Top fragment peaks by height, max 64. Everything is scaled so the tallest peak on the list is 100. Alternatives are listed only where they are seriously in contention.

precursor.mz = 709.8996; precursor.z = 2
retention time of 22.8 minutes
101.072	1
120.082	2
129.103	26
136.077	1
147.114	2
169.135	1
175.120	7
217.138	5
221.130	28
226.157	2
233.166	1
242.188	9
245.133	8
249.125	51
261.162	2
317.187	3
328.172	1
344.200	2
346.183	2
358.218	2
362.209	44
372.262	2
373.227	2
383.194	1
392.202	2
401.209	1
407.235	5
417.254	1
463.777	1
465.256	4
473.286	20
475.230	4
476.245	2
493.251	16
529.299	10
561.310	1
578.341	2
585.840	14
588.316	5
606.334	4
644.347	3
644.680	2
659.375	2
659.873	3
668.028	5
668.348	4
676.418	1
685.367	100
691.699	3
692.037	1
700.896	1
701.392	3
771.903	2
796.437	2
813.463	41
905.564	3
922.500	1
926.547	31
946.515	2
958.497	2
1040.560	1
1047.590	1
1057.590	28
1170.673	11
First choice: TFIMLKPDAVQR (99%)
Mods: none
Molecular formula: C64H107N17O17S
Calculated monoisotopic mass: 1417.7752 Da
Error: +6.7 ppm
Bond coverage: 9 of 11
Protein match: Nucleoside diphosphate kinase (ndk, A0A8S0X3A2)
Measured neutral mass: 1417.785 Da
Explained peaks:
101.072	1 <imm. Q>
120.082	2 <imm. F>
129.103	26 <unassigned>
136.077	1 <unassigned>
147.114	2 <unassigned>
169.135	1 <unassigned>
175.120	7 <y1>
217.138	5 <IM-CO internal>
221.130	28 <a2>
226.157	2 <KP internal>
233.166	1 <FI-CO internal>
242.188	9 <LK internal>
245.133	8 <IM internal>
249.125	51 <b2>
261.162	2 <FI internal>
317.187	3 <unassigned>
328.172	1 <unassigned>
344.200	2 <b3-H2O>
346.183	2 <unassigned>
358.218	2 <IML internal>
362.209	44 <b3>
372.262	2 <unassigned>
373.227	2 <MLK internal>
383.194	1 <PDAV internal>
392.202	2 <FIM internal>
401.209	1 <unassigned>
407.235	5 <y7^2+>
417.254	1 <unassigned>
463.777	1 <y8^2+>
465.256	4 <a4>
473.286	20 <y4>
475.230	4 <unassigned>
476.245	2 <unassigned>
493.251	16 <b4>
529.299	10 <y9^2+>
561.310	1 <unassigned>
578.341	2 <a5>
585.840	14 <y10^2+>
588.316	5 <y5>
606.334	4 <b5>
644.347	3 <unassigned>
644.680	2 <unassigned>
659.375	2 <y11^2+>
659.873	3 <y11^2+ isotope>
668.028	5 <unassigned>
668.348	4 <unassigned>
676.418	1 <unassigned>
685.367	100 <y6>
691.699	3 <unassigned>
692.037	1 <unassigned>
700.896	1 <parent-H2O^2+>
701.392	3 <parent-NH3^2+>
771.903	2 <unassigned>
796.437	2 <y7-NH3>
813.463	41 <y7>
905.564	3 <unassigned>
922.500	1 <unassigned>
926.547	31 <y8>
946.515	2 <b8>
958.497	2 <unassigned>
1040.560	1 <y9-NH3>
1047.590	1 <unassigned>
1057.590	28 <y9>
1170.673	11 <y10>

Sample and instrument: The sample derives from Acididesulfobacillus acetoxydans. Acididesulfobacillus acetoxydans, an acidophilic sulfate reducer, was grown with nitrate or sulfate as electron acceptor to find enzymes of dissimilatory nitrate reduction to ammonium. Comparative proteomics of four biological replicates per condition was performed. Protein cleavage by trypsin. Spectra were acquired by HCD fragmentation; the instrument was Orbitrap Exploris 480.